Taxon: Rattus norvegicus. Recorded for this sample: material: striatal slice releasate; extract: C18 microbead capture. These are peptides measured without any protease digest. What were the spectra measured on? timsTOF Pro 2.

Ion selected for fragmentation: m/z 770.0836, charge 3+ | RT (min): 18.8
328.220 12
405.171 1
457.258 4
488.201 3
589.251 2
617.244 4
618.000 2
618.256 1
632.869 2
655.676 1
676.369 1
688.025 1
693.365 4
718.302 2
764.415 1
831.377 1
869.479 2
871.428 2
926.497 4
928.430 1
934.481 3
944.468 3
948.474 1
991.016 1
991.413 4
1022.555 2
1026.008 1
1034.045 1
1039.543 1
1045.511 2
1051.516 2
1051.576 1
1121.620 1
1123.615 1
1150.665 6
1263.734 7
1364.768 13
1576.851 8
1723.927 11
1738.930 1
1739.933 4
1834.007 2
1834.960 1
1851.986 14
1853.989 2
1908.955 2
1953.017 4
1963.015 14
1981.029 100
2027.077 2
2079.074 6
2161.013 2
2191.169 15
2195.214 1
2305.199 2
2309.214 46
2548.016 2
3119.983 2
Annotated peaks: {"y3 +PLV": 328.220, "y4 +E": 457.258, "y8": 944.468, "y9 +T": 1045.511, "y18^2+": 1034.045, "b9": 1051.576, "b10 +V": 1150.665, "b11 +I": 1263.734, "b12 +T": 1364.768, "b14 +PD": 1576.851, "b15 +F": 1723.927, "b16 +Q": 1851.986, "b16^2+": 926.497, "b17 +E": 1981.029, "b17^2+": 991.016, "b18^2+ +P": 1039.543, "b19 +L": 2191.169, "y17-NH3": 1953.017, "b16-NH3": 1834.960, "b17-H2O": 1963.015, "p-NH3^3+": 764.415, "int FQE": 405.171, "int PDFQE": 617.244, "int PDFQE isotope": 618.256}
Candidates, best first: {"LKPRLGEQEVITPDFQEPLV": "almost certain"}
PTMs: none | Formula: C105H170N26O32 | Error: -8.0 ppm | Matched intensity: 67% | Backbone bonds with an ion: 11 of 19 | Stretches of unproven order: L1-K2, P3-E9, P13-D14